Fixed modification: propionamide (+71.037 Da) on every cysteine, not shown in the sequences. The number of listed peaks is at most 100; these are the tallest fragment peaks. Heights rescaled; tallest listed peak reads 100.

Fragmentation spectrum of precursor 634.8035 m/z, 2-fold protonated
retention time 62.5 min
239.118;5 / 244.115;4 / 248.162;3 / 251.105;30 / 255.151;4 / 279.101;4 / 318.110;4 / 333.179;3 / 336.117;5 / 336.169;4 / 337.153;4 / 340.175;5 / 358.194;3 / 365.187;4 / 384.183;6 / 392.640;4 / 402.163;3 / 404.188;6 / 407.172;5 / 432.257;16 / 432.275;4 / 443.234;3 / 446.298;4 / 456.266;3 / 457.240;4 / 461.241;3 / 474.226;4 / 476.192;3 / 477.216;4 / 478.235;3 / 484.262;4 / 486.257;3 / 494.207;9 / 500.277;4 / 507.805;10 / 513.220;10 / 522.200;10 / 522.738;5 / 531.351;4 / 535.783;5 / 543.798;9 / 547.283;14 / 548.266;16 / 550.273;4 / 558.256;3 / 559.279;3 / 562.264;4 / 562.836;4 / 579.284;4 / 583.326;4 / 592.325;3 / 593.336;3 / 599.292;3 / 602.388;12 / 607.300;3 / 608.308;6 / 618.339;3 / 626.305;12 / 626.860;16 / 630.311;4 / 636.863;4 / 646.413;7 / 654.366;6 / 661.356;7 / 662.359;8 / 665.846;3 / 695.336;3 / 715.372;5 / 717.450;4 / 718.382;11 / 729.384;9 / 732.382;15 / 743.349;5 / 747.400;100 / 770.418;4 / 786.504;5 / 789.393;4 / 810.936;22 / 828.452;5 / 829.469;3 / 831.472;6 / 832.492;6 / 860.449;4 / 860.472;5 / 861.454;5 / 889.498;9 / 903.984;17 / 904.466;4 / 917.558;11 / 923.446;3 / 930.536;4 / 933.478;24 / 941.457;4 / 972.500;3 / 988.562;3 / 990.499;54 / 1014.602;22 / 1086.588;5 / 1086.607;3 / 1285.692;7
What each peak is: 251.105 -> a2, 279.101 -> b2, 318.110 -> b3-18, 336.117 -> b3, 407.172 -> int. YGW, 432.257 -> y4, 494.207 -> a4, 522.200 -> b4, 547.283 -> y5, 729.384 -> y7-18, 747.400 -> y7, 933.478 -> y8, 990.499 -> y9
Top candidate: DYGWLSDASVR, probability 99%
Mods: none; Theoretical neutral mass: 1267.5833 Da; Share of listed intensity explained: 36%; Bond coverage: 5 of 10; Taxon: Homo sapiens; Observed mass: 1267.592 Da; Cleavage: one end was not made by the enzyme

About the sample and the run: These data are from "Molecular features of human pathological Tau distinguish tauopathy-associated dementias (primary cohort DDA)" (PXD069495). The sample was prepared from Homo sapiens. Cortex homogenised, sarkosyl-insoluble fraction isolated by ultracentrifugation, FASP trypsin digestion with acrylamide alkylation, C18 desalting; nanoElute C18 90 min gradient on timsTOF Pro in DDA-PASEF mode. Recorded for this sample: material: cerebral cortex; clinical group: Alzheimer disease; extract: sarkosyl-insoluble fraction. The proteins had been digested by trypsin. Instrument = timsTOF Pro.